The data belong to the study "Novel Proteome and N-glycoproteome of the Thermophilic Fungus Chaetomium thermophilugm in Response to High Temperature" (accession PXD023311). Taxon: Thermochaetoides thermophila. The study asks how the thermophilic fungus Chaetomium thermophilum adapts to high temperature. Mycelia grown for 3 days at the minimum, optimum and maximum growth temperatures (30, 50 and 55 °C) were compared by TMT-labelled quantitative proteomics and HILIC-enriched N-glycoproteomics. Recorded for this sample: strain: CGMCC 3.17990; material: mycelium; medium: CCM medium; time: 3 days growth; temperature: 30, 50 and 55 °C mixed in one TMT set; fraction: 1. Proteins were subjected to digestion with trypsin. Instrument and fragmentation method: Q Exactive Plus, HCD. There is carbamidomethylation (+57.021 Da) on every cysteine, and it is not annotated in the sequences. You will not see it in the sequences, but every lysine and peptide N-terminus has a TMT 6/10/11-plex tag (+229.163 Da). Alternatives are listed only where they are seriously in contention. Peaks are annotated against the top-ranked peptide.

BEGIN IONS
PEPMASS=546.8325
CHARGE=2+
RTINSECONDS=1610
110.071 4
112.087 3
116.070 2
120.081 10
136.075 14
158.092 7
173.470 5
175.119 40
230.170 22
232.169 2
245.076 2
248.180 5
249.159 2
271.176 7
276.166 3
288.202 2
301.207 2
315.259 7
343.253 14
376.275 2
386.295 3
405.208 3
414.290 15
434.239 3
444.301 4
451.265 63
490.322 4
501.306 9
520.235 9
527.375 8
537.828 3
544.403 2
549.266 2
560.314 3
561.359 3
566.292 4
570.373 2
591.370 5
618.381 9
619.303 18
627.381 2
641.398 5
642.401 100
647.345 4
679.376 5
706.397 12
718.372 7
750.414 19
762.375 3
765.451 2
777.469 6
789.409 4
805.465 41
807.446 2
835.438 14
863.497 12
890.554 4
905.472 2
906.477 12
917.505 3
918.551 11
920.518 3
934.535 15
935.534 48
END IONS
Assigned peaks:
- 175.119: y1
- 288.202: y2
- 451.265: y3
- 566.292: y4
- 679.376: y5
- 750.414: y6
- 343.253: b1
- 414.290: b2
- 527.375: b3
- 642.401: b4
- 805.465: b5
- 918.551: b6
- 158.092: y1-NH3
- 271.176: y2-NH3
- 434.239: y3-NH3
- 549.266: y4-NH3
- 315.259: a1
- 386.295: a2
- 777.469: a5
- 890.554: a6
- 537.828: parent-H2O^2
- 112.087: imm R-NH3
- 136.075: imm Y
- 230.170: tag ion
Proposed sequence: LALDYLR
P(correct): 99%
Not ruled out: -
Calculated monoisotopic mass: 1091.6542 Da; Precursor mass error: -3.4 ppm; Matched intensity: 61%; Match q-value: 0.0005; Measured neutral mass: 1091.650 Da